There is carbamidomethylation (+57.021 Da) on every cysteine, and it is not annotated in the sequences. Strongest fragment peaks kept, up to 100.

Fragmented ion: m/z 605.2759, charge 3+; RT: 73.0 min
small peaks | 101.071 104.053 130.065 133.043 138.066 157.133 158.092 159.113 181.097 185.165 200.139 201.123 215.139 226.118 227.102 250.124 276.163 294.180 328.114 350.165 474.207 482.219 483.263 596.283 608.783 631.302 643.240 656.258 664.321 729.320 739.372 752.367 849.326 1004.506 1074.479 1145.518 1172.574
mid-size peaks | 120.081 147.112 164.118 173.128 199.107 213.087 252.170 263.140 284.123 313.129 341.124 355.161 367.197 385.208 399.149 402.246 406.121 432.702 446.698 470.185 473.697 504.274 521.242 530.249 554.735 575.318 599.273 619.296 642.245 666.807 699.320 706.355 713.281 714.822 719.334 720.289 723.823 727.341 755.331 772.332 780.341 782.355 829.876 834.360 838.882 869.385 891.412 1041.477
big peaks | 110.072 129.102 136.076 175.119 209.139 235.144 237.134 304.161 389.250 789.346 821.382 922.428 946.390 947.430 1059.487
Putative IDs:
- HVMNCLHTDMADITR	0.99
Modified residues: only the fixed ones
Elemental formula: C73H120N24O24S3
Precursor mass error: -0.6 ppm
Matched intensity: 47%
Bonds covered: 14 of 14
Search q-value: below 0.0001
Precursor neutral mass: 1812.806 Da
Stretches of unproven order: none
Peak assignments: 104.053 [M immonium]; 110.072 [H immonium]; 133.043 [C(cam) immonium]; 158.092 [y1-NH3+]; 175.119 [y1+]; 209.139 [a2+]; 215.139 [int. IT]; 237.134 [b2+]; 276.163 [y2+]; 350.165 [b3-H2O+]; 389.250 [y3+]; 406.121 [int. MNC]; 446.698 [b7++]; 482.219 [b4+]; 504.274 [y4+]; 521.242 [y9-H2O++]; 530.249 [y9++]; 554.735 [b9++]; 575.318 [y5+]; 599.273 [prec-H2O+++]; 642.245 [b5+]; 666.807 [y11++]; 706.355 [y6+]; 713.281 [b12++]; 714.822 [y12-H2O++]; 723.823 [y12++]; 727.341 [a6+]; 755.331 [b6+]; 780.341 [y13-H2O++]; 789.346 [y13++]; 821.382 [y7+]; 829.876 [y14-H2O++]; 838.882 [y14++]; 922.428 [y8+]; 1041.477 [y9-H2O+]; 1059.487 [y9+]; 1172.574 [y10+]

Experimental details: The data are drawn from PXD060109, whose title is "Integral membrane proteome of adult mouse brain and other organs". This sample is of Mus musculus origin. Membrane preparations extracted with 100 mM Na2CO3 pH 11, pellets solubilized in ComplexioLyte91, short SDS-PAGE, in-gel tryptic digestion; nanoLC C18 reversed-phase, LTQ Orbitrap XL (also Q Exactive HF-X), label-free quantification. Recorded for this sample: genotype: wild type; material: kidney; extract: integral membrane fraction (carbonate-extracted); time: adult. For digestion, trypsin was used.